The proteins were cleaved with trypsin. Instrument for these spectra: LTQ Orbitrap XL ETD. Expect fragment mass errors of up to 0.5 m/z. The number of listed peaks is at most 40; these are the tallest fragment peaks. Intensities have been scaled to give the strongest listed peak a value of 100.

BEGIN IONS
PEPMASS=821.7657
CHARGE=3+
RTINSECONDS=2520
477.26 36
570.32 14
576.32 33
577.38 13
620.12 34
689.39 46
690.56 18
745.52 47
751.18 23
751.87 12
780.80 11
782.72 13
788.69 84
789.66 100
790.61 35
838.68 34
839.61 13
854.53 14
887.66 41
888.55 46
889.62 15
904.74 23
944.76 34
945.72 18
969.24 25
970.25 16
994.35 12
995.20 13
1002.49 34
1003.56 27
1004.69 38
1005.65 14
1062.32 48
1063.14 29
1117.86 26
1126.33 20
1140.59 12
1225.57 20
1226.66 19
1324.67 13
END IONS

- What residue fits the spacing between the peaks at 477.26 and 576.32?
  The residue matching the gap of 99.06 is valine (V), residue mass 99.07.

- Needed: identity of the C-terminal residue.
  R = arginine.

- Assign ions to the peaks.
  1062.32 -> y20++, 689.39 -> y7+, 887.66 -> y9+, 1004.69 -> y19++, 477.26 -> y5+, 1002.49 -> y10+, 838.68 -> b15++, 620.12 -> y12++, 944.76 -> b17++, 576.32 -> y6+, 1003.56 -> y10+ iso1, 969.24 -> y18++, 751.18 -> y21+++, 904.74 -> y17++, 1225.57 -> b11+, 1126.33 -> y21++, 1226.66 -> b11+ iso1, 690.56 -> y7+ iso1, 570.32 -> y11++, 1324.67 -> b12+, 577.38 -> y6+ iso1, 994.35 -> b18++

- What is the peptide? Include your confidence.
  VLQDAETKPQDVHDVVLVGGSTR
Estimated confidence: 99%

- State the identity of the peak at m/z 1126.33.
  The ion observed at m/z 1126.33 is y21++. It represents the last 21 residues (QDAETKPQDVHDVVLVGGSTR), charge 2+.